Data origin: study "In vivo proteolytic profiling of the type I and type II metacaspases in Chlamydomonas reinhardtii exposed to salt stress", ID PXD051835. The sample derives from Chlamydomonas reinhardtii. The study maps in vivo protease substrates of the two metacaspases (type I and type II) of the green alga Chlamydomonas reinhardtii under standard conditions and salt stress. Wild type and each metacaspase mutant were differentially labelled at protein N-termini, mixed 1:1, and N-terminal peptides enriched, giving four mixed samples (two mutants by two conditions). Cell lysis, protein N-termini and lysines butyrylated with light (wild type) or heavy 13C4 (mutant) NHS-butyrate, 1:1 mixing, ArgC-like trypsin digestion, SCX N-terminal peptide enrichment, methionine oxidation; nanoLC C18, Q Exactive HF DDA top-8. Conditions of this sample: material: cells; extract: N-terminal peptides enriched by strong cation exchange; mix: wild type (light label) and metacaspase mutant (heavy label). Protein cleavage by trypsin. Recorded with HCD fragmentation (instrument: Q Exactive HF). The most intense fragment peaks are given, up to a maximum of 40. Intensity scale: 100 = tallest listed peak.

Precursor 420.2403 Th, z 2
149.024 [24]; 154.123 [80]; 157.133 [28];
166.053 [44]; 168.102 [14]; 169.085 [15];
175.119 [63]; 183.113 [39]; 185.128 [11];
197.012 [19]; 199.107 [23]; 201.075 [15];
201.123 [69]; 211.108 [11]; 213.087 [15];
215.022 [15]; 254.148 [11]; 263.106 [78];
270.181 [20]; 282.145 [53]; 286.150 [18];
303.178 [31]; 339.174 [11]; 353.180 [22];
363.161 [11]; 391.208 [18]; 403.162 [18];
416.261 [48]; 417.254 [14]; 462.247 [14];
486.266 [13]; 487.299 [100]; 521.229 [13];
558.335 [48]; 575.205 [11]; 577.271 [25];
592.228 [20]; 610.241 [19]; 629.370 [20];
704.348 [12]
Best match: [Gln->pyro-Glu]-QVAAALQR (confidence 99%)
Modified residues: cyclisation to pyroglutamate on the N-terminus
Precursor mass error: -0.1 ppm
Bonds covered: 6 of 7
Neutral mass: 838.466 Da
Order not shown by the fragments: Q1-V2
Matched peaks: 157.133 = internal AL-CO | 175.119 = y1 | 183.113 = a2 | 185.128 = internal AL | 211.108 = b2 | 254.148 = a3 | 282.145 = b3 | 286.150 = y2-NH3 | 303.178 = y2 | 353.180 = b4 | 416.261 = y3 | 487.299 = y4 | 558.335 = y5 | 629.370 = y6